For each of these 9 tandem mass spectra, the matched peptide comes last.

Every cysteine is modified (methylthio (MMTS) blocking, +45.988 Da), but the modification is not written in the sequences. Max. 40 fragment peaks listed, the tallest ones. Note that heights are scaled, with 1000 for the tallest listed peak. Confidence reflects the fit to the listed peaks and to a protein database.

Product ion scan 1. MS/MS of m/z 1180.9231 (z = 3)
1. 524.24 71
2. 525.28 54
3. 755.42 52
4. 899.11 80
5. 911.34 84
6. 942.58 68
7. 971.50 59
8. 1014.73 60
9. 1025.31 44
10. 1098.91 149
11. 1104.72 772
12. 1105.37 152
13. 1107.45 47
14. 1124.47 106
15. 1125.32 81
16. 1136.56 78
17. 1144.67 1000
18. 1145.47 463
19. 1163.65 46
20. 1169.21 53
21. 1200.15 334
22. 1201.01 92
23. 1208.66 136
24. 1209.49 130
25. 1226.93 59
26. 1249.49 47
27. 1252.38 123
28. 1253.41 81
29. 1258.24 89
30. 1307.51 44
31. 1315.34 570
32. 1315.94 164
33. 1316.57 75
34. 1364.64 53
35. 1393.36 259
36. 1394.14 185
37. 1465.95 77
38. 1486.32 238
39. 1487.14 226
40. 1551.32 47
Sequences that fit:
- LDPNEWGVNVQPYSGSPANMAVYTALLKPHDR isolated at M+1 (probable)
Formula: C158H239N43O48S | Bond coverage: 13 of 31 | Order not shown by the fragments: L1-D2, P3-E5, P12-Y13, P17-K28, P29-R32
Ions assigned:
* 524.24 = y4
* 899.11 = y16++
* 942.58 = y17++
* 971.50 = y18++
* 1014.73 = y19++
* 1144.67 = y21++
* 1208.66 = y22++
* 1258.24 = y23++
* 1315.34 = y24++
* 1364.64 = y25++
* 1393.36 = y26++
* 1486.32 = y27++
* 1104.72 = y30+++
* 755.42 = b6
* 911.34 = b8
* 1025.31 = b9
* 1124.47 = b10
* 1252.38 = b11
* 1107.45 = b10-NH3
* 1105.37 = b21-H2O++
* 1125.32 = b10 iso1
* 1253.41 = b11 iso1

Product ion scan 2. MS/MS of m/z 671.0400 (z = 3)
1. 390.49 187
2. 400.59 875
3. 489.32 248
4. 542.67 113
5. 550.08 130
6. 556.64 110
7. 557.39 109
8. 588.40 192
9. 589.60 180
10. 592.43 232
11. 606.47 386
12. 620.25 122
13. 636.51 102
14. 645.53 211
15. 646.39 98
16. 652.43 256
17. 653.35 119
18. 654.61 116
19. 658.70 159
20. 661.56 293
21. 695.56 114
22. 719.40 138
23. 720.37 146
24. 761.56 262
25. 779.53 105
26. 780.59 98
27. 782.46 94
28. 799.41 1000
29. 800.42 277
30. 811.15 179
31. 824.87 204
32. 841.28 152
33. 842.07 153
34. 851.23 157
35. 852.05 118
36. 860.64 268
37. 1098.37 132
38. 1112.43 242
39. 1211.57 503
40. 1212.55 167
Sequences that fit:
- LFLLHMEDIVPNVVSQR isolated at M+1 (probable)
Formula: C91H148N24O25S | Bond coverage: 5 of 16 | Order not shown by the fragments: L1-I9, P11-N12, S15-R17
Ions assigned:
* 489.32 = y4
* 588.40 = y5
* 799.41 = y7
* 400.59 = y7++
* 1112.43 = b9
* 1211.57 = b10
* 606.47 = b10++
* 761.56 = b13++
* 811.15 = b14++
* 782.46 = y7-NH3
* 800.42 = y7 iso1
* 1212.55 = b10 iso1

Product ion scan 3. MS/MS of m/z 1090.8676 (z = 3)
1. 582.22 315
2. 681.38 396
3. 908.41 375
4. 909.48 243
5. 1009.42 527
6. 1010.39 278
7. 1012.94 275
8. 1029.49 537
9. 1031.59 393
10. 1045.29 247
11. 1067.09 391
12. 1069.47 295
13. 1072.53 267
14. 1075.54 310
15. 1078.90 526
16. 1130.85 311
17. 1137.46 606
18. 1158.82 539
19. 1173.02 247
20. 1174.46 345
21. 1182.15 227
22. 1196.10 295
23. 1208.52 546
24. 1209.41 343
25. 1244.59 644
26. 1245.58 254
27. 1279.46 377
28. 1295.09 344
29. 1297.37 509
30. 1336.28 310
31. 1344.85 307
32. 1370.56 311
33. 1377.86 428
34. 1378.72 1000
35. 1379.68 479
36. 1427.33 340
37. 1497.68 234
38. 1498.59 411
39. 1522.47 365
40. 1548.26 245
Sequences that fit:
- TVSSDKNELEAAQNFIDQAAQTNIVEFMR isolated at M+1 (probable)
Formula: C139H221N39O50S | Bond coverage: 10 of 28 | Order not shown by the fragments: T1-A11, Q13-Q18, N23-I24, E26-M28
Ions assigned:
* 582.22 = y4
* 681.38 = y5
* 908.41 = y7
* 1009.42 = y8
* 1137.46 = y9
* 1208.52 = y10
* 1279.46 = y11
* 1012.94 = y17++
* 1174.46 = b11
* 1031.59 = b19++
* 1067.09 = b20++
* 1130.85 = b21++
* 1295.09 = b24++
* 1344.85 = b25++
* 1548.26 = b28++
* 1196.10 = y21-H2O++
* 1173.02 = b22-NH3++ or b22-H2O++
* 909.48 = y7 iso1
* 1010.39 = y8 iso1
* 1209.41 = y10 iso1

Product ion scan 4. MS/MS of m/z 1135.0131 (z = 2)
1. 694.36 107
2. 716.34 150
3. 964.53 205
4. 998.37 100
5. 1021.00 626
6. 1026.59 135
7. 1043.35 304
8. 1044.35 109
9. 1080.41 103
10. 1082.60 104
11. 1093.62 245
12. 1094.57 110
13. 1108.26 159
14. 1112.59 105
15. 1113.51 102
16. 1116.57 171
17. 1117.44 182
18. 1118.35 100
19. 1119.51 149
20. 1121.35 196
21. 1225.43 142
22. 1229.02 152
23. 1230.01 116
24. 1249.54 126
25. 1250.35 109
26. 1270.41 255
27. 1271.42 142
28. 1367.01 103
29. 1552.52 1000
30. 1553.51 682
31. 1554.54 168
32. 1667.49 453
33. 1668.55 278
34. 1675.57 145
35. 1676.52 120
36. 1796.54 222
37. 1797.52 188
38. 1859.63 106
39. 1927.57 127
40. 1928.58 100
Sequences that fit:
- NILMEDPNANICEATALCLK isolated at M+1 (confident)
Formula: C93H158N24O31S5 | Bond coverage: 11 of 19 | Order not shown by the fragments: N1-I2, P7-A9, C12-A14, A16-L17, C18-K20
Ions assigned:
* 694.36 = y6
* 1043.35 = y9
* 1270.41 = y11
* 1552.52 = y14
* 1667.49 = y15
* 1796.54 = y16
* 1927.57 = y17
* 964.53 = y17++
* 1021.00 = y18++
* 716.34 = b6
* 998.37 = b9
* 1112.59 = b10
* 1225.43 = b11
* 1675.57 = b15
* 1859.63 = b17
* 1044.35 = y9 iso1
* 1271.42 = y11 iso1
* 1553.51 = y14 iso1
* 1668.55 = y15 iso1
* 1676.52 = b15 iso1
* 1797.52 = y16 iso1
* 1928.58 = y17 iso1

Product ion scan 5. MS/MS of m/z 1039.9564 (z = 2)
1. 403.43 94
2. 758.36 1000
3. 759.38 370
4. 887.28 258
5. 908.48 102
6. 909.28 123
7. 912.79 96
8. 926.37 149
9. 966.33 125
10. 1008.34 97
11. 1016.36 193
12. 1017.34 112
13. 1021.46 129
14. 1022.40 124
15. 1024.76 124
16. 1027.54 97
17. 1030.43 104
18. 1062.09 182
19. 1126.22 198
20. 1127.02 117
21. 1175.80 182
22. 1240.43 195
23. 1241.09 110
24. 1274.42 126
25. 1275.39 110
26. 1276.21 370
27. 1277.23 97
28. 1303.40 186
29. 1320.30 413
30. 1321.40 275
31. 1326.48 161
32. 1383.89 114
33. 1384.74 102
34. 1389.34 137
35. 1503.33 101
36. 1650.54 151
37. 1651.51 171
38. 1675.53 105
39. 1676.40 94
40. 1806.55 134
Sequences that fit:
- SVAAVFNDEEEEPEEMPR isolated at M+1 (confident)
Formula: C87H132N22O35S | Bond coverage: 9 of 17 | Order not shown by the fragments: S1-V5, P13-E15, P17-R18
Ions assigned:
* 758.36 = y6
* 887.28 = y7
* 1016.36 = y8
* 1274.42 = y10
* 1389.34 = y11
* 1503.33 = y12
* 1650.54 = y13
* 1320.30 = b12
* 1675.53 = b15
* 1806.55 = b16
* 1303.40 = b12-NH3
* 1030.43 = precursor-H2O++
* 759.38 = y6 iso1
* 1017.34 = y8 iso1
* 1275.39 = y10 iso1
* 1321.40 = b12 iso1
* 1651.51 = y13 iso1
* 1676.40 = b15 iso1

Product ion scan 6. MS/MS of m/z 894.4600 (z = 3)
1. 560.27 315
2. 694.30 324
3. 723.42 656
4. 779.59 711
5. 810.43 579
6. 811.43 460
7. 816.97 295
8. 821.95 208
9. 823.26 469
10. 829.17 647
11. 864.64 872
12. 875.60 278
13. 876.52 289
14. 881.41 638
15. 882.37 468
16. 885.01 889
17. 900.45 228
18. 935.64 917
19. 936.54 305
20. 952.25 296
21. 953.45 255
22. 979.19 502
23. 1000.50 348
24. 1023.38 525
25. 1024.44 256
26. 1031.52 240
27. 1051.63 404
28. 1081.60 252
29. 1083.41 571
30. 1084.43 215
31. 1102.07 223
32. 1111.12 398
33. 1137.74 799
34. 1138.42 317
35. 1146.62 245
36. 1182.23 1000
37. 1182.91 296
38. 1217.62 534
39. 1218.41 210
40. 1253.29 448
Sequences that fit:
- AAAPAGLTSAAAQQANYVAAASYTAAAAR isolated at M+2 (probable)
Formula: C115H183N35O39 | Bond coverage: 13 of 28 | Order not shown by the fragments: A1-Q13, Q14-Y17
Ions assigned:
* 560.27 = y6
* 723.42 = y7
* 810.43 = y8
* 881.41 = y9
* 952.25 = y10
* 1023.38 = y11
* 1081.60 = b13
* 779.59 = b17++
* 829.17 = b18++
* 864.64 = b19++
* 900.45 = b20++
* 935.64 = b21++
* 979.19 = b22++
* 1111.12 = b24++
* 1146.62 = b25++
* 1182.23 = b26++
* 1217.62 = b27++
* 1253.29 = b28++
* 1051.63 = b23-H2O++
* 1102.07 = b24-H2O++
* 1137.74 = b25-H2O++
* 1024.44 = y11 iso1

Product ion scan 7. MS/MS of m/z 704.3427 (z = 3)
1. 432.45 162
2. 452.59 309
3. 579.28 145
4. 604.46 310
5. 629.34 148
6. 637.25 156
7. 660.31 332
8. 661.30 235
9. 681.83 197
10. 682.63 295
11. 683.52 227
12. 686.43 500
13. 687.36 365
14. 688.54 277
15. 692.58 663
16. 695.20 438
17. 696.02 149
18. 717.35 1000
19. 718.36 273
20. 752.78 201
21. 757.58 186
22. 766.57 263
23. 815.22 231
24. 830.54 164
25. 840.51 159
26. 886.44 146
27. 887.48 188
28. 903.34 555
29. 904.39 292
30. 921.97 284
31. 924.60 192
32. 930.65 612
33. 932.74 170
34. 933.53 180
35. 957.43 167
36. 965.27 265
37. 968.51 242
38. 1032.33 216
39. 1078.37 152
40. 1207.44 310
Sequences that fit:
- SYSLKPGTMIEWGNNWAR isolated at M+1 (probable)
Formula: C95H140N26O27S | Bond coverage: 10 of 17 | Order not shown by the fragments: S1-Y2, S3-L4, P6-M9, N14-W16
Ions assigned:
* 660.31 = y5
* 717.35 = y6
* 903.34 = y7
* 1032.33 = y8
* 766.57 = y13++
* 830.54 = y14++
* 930.65 = y16++
* 579.28 = b5
* 965.27 = b9
* 1078.37 = b10
* 1207.44 = b11
* 604.46 = b11++
* 932.74 = b16++
* 968.51 = b17++
* 718.36 = y6 iso1
* 904.39 = y7 iso1

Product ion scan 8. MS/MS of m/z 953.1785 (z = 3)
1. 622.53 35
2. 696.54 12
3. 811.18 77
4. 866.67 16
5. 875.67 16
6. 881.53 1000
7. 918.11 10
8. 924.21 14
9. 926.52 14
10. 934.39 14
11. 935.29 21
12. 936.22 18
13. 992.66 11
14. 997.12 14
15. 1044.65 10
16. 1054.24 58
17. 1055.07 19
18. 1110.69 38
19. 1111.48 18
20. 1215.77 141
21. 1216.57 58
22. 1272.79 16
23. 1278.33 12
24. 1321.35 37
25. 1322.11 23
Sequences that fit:
- DVPNPIINFNEVIFPPYVVDEIRR isolated at M+2 (probable)
Formula: C133H203N33O37 | Bond coverage: 5 of 23 | Order not shown by the fragments: D1-V2, P3-N4, P5-I6, N8-F14, P15-R24
Ions assigned:
* 622.53 = y10++
* 1054.24 = y17++
* 1110.69 = y18++
* 1215.77 = y20++
* 1321.35 = y22++
* 881.53 = y22+++

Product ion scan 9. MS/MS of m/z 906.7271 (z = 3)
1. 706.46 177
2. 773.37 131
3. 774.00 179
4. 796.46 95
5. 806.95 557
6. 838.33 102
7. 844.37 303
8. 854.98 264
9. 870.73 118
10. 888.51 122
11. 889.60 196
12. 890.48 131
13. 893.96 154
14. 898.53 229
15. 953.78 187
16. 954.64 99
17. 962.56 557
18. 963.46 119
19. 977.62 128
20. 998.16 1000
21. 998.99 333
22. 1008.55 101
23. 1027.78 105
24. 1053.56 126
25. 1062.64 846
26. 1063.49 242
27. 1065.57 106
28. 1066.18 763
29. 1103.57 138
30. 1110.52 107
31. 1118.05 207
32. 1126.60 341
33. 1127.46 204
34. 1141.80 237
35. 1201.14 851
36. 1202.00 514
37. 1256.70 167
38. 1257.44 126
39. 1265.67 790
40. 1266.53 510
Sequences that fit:
- SVECQEAQSYAEEHGLLFNETSAK isolated at M+2 (probable)
Formula: C114H174N30O43S2 | Bond coverage: 10 of 23 | Order not shown by the fragments: S1-V2, A11-L17, F18-K24
Ions assigned:
* 796.46 = y7
* 773.37 = y14++
* 854.98 = y15++
* 898.53 = y16++
* 962.56 = y17++
* 998.16 = y18++
* 1062.64 = y19++
* 1126.60 = y20++
* 1201.14 = y21++
* 1265.67 = y22++
* 844.37 = y22+++
* 1008.55 = b9

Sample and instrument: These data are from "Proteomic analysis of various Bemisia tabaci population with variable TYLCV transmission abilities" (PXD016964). The biological source of the sample is Bemisia tabaci. Adults ground in liquid nitrogen, TCA-acetone precipitation, urea solubilisation, DTT reduction, MMTS blocking, trypsin digestion, SPE desalting; nanoLC C18 on LTQ Orbitrap Velos, top-10 DDA, triplicate injections with blanks. Sample details: material: whole adult insects; medium: cotton seedlings. Digestion protease: trypsin. Mass spectrometer: LTQ Orbitrap Velos. MS2 resolution: low (0.5 m/z tolerance).